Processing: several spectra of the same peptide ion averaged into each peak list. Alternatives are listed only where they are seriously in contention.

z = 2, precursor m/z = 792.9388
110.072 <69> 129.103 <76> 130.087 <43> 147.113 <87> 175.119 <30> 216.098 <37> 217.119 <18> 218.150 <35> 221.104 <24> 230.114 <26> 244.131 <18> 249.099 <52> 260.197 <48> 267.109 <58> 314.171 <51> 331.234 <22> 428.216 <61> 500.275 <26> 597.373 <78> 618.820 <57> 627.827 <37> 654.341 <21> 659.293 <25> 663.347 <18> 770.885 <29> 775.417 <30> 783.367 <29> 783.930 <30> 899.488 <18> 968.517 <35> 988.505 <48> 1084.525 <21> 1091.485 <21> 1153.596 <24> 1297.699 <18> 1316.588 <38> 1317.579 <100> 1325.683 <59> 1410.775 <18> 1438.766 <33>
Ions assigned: 147.11 (y1), 260.20 (y2), 331.23 (y3), 988.51 (y11), 597.37 (b5), 968.52 (b10), 1153.60 (b12), 627.83 (b13 2+), 1325.68 (b14), 663.35 (b14 2+), 1438.77 (b15), 129.10 (y1-H2O), 130.09 (y1-NH3), 618.82 (b13-H2O 2+), 654.34 (b14-H2O 2+), 1297.70 (a14), 1410.78 (a15), 783.93 (precursor-H2O 2+), 230.11 (QT internal)
Peptide call: LRVLDAGGGEGQTAIK, 90%
Formula: C67H117N21O23 | Explained intensity: 50% | Cleavages seen: 6 of 15 | Taxon: Escherichia coli | Stretches of unproven order: L1-D5, A6-E10, G11-Q12

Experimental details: Organism of origin: Escherichia coli. Peptide fragmentation: HCD.